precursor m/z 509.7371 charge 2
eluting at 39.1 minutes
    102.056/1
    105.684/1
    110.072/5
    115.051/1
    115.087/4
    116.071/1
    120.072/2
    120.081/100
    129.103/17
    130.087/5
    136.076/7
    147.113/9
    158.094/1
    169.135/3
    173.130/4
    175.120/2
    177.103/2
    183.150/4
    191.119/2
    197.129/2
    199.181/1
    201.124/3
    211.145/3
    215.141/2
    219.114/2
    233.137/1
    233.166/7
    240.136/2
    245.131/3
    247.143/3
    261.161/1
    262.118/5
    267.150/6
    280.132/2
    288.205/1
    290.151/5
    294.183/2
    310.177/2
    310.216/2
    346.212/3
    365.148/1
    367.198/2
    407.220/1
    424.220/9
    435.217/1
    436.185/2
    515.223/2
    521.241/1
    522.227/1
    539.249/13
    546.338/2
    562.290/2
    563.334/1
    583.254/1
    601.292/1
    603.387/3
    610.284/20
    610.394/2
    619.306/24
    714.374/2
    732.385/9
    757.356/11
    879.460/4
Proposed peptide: GGFFAN(deam)GGYK
Confidence: firm, 99%
Precursor error: +4.0 ppm
Explained intensity: 60%
Bond coverage: 8 of 9
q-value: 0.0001
From protein: Putative mitochondrial carrier protein PET8 (PET8, P38921)
Taxon: Saccharomyces cerevisiae
Precursor neutral mass: 1017.460 Da
Order not fixed by the main ion series: none
Fragment assignments: 147.113 = y1 +K | 310.177 = y2 +Y | 367.198 = y3 +G | 424.220 = y4 +G | 539.249 = y5 +N(deam) | 610.284 = y6 +A | 757.356 = y7 +F | 115.051 = b2 +GG | 262.118 = b3 +F | 129.103 = y1-H2O | 130.087 = y1-NH3 | 522.227 = y5-NH3 | 191.119 = int(FA-CO) | 219.114 = int(FA) | 120.081 = immonium F | 136.076 = immonium Y

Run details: The sample was sourced from Saccharomyces cerevisiae. Conditions of this sample: material: mitochondria; genotype: wild type; method: Orbitrap Exploris 480, DDA positive mode. Protease for the digest: trypsin. MS/MS fragmentation: HCD.